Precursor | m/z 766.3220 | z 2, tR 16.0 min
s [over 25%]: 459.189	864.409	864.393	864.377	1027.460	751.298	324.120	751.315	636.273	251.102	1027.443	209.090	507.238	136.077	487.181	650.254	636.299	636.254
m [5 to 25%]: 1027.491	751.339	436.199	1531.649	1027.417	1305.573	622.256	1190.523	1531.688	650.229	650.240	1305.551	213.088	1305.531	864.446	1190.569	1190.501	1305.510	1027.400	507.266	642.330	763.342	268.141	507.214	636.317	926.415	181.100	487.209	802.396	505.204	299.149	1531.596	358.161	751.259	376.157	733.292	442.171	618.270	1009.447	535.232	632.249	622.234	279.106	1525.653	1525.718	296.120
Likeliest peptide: EPDYYLDEAGRCT
Confidence: 0.99
Elemental formula: C65H94N16O25S | Monoisotopic mass: 1530.6297 Da | Precursor error: -0.1 ppm | Cleavages seen: 8 of 12 | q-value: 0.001 | Protein's organism: Homo sapiens | Order not fixed by the main ion series: E1-P2, G10-T13
What each peak is:
136.08  immonium Y
209.09  b2-H2O
324.12  b3-H2O
358.16  internal-LDE
376.16  y7 2+
436.20  y4
487.18  b4-H2O
507.24  y5
618.27  y6-H2O
636.27  y6
650.24  b5-H2O
733.29  y7-H2O
751.30  y7
763.34  b6-H2O
864.39  y8
1009.45  y9-H2O
1027.44  y9
1190.52  y10
1305.55  y11
1531.65  parent

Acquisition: Taxonomy: Homo sapiens. Recorded for this sample: run type: fraction series; strain: IHW09090; material: HLA-homozygous B lymphoblastoid cells; medium: RPMI with 15% fetal bovine serum and sodium pyruvate; extract: HLA-DQ-bound peptides (SPVL3 antibody affinity eluate); fraction: RP-HPLC fraction 20. Undigested sample; no protease applied. The mass spectrometer was TripleTOF 5600.